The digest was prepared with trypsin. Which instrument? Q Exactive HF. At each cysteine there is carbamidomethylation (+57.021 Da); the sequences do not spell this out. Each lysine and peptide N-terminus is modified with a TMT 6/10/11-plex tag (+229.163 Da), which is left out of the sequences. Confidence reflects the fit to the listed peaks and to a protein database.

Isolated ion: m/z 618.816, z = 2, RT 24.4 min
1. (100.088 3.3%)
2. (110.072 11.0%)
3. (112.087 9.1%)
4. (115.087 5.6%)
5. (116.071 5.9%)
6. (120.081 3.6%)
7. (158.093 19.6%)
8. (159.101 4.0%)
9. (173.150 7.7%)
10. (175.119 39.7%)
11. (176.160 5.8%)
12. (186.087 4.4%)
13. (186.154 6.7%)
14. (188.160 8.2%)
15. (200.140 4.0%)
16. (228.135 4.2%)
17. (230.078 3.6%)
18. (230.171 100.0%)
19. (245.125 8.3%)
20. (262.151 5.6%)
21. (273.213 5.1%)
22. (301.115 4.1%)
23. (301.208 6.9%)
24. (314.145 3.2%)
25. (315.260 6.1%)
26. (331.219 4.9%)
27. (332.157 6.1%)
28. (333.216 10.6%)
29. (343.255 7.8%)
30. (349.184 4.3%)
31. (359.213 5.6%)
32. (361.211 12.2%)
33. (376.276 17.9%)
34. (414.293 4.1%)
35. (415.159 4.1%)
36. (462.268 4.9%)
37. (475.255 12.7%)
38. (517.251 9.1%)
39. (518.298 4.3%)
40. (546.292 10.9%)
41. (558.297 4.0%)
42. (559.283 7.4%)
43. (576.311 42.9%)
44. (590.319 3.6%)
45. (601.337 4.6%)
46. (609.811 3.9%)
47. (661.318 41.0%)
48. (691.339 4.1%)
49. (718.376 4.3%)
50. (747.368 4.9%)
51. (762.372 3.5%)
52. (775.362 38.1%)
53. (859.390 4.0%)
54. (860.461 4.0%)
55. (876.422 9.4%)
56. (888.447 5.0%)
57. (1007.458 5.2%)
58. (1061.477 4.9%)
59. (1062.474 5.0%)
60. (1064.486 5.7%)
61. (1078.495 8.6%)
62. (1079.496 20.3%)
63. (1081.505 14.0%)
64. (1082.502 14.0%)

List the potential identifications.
{"MNADNLSSR": "99%"}

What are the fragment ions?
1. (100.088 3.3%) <?>
2. (110.072 11.0%) <?>
3. (112.087 9.1%) <imm(R-NH3)>
4. (115.087 5.6%) <?>
5. (116.071 5.9%) <?>
6. (120.081 3.6%) <?>
7. (158.093 19.6%) <y(1)-NH3>
8. (159.101 4.0%) <?>
9. (173.150 7.7%) <?>
10. (175.119 39.7%) <y(1)>
11. (176.160 5.8%) <?>
12. (186.087 4.4%) <int NA>
13. (186.154 6.7%) <?>
14. (188.160 8.2%) <?>
15. (200.140 4.0%) <int NL-CO>
16. (228.135 4.2%) <int NL>
17. (230.078 3.6%) <int DN>
18. (230.171 100.0%) <tag ion>
19. (245.125 8.3%) <y(2)-NH3>
20. (262.151 5.6%) <y(2)>
21. (273.213 5.1%) <?>
22. (301.115 4.1%) <int NAD>
23. (301.208 6.9%) <?>
24. (314.145 3.2%) <?>
25. (315.260 6.1%) <?>
26. (331.219 4.9%) <?>
27. (332.157 6.1%) <y(3)-NH3>
28. (333.216 10.6%) <a(1)>
29. (343.255 7.8%) <?>
30. (349.184 4.3%) <y(3)>
31. (359.213 5.6%) <?>
32. (361.211 12.2%) <b(1)>
33. (376.276 17.9%) <?>
34. (414.293 4.1%) <?>
35. (415.159 4.1%) <int NADN>
36. (462.268 4.9%) <y(4)>
37. (475.255 12.7%) <b(2)>
38. (517.251 9.1%) <?>
39. (518.298 4.3%) <a(3)>
40. (546.292 10.9%) <b(3)>
41. (558.297 4.0%) <y(5)-H2O>
42. (559.283 7.4%) <y(5)-NH3>
43. (576.311 42.9%) <y(5)>
44. (590.319 3.6%) <?>
45. (601.337 4.6%) <?>
46. (609.811 3.9%) <parent-H2O^2+>
47. (661.318 41.0%) <b(4)>
48. (691.339 4.1%) <y(6)>
49. (718.376 4.3%) <?>
50. (747.368 4.9%) <a(5)>
51. (762.372 3.5%) <y(7)>
52. (775.362 38.1%) <b(5)>
53. (859.390 4.0%) <y(8)-NH3>
54. (860.461 4.0%) <?>
55. (876.422 9.4%) <y(8)>
56. (888.447 5.0%) <b(6)>
57. (1007.458 5.2%) <?>
58. (1061.477 4.9%) <?>
59. (1062.474 5.0%) <?>
60. (1064.486 5.7%) <?>
61. (1078.495 8.6%) <?>
62. (1079.496 20.3%) <?>
63. (1081.505 14.0%) <?>
64. (1082.502 14.0%) <?>